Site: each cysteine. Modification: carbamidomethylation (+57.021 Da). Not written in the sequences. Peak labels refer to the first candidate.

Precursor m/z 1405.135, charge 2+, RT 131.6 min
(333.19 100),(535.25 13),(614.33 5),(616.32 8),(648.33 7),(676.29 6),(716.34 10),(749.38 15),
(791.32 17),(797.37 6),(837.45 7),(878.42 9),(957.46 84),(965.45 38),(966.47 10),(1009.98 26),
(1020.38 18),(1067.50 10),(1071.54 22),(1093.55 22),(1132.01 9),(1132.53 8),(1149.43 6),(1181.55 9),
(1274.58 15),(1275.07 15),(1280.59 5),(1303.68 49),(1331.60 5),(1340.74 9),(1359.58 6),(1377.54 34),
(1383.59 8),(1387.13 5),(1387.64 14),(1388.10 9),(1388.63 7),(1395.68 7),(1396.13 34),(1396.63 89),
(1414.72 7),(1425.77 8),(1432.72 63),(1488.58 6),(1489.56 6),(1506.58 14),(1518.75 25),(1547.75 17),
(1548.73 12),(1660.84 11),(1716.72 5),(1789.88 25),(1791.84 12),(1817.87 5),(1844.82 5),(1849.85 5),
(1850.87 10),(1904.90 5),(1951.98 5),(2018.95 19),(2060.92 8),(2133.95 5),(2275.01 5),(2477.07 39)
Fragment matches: y3 333.19, y5 535.25, y6 648.33, y7 749.38, y8 878.42, y9 965.45, y10 1093.55, y12 1303.68, y13 1432.72, y14 1547.75, y15 1660.84, y16 1789.88, y17 1904.90, y18 2018.95, y18(2+) 1009.98, y19 2133.95, y19(2+) 1067.50, y20(2+) 1132.01, y23(2+) 1274.58, y24(2+) 1331.60, b6 676.29, b7 791.32, b9 1020.38, b10 1149.43, b12 1377.54, b13 1506.58, b15 1716.72, b16 1844.82, b20 2275.01, b22 2477.07, y13-H2O 1414.72, b13-H2O 1488.58, b13-NH3 1489.56, precursor-H2O(2+) 1396.13, precursor-NH3(2+) 1396.63
Best match: FNGEVEDNDELDEPIKSETLSDGTR
Confidence: 0.99
Other candidates: none
Elemental formula: C116H181N31O50; Monoisotopic mass: 2808.2574 Da; Matched intensity: 69%; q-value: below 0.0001; Observed mass: 2808.255 Da; Order taken from the database: G3-V5, P14-I15, S21-D22, G23-R25

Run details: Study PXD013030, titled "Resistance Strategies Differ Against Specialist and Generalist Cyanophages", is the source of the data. Sample conditions: organism: Synechococcus; treatment: cyanophage infection. Proteins were subjected to digestion with trypsin. These are HCD spectra acquired on Q Exactive.